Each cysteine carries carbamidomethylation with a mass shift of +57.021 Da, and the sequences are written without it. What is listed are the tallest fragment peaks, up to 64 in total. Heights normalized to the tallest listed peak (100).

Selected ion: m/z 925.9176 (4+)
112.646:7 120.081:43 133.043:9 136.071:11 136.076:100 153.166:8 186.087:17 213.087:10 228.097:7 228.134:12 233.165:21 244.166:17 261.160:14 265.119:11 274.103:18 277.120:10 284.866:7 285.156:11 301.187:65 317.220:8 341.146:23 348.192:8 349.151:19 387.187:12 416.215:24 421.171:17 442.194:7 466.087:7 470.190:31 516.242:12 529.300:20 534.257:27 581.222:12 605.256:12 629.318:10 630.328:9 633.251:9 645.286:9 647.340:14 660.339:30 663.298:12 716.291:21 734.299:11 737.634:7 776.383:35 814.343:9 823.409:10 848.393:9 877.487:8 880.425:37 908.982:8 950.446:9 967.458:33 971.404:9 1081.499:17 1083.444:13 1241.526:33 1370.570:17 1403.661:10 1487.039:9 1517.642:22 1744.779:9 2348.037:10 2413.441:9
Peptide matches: {"IFSDALEPDQEYTYGQVVQFECNSGYMLDGPK": "near certain"}
Elemental formula: C164H238N38O56S2
Theoretical neutral mass: 3699.6385 Da
Precursor error: +0.7 ppm
Share of listed intensity explained: 77%
Measured neutral mass: 3699.641 Da
Labelled peaks: 244.166 y2; 301.187 y3; 416.215 y4; 529.300 y5; 660.339 y6; 823.409 y7; 880.425 y8; 967.458 y9; 1081.499 y10; 1241.526 y11; 1370.570 y12; 1517.642 y13; 1744.779 y15; 261.160 b2; 348.192 b3; 534.257 b5; 647.340 b6; 776.383 b7; 814.343 y14-H2O(2+); 516.242 b5-H2O; 233.165 a2; 186.087 int(GQ); 213.087 int(PD); 228.134 int(QV); 265.119 int(YT); 274.103 int(SDA); 277.120 int(FE); 285.156 int(GQV); 341.146 int(PDQ); 349.151 int(YGQ); 387.187 int(SDAL); 421.171 int(QEY); 470.190 int(EPDQ); 633.251 int(PDQEY); 734.299 int(PDQEYT); 120.081 imm(F); 133.043 imm(C(cam)); 136.076 imm(Y)

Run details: The proteins underwent trypsin digestion. The mass spectrometer used for acquisition was Q Exactive.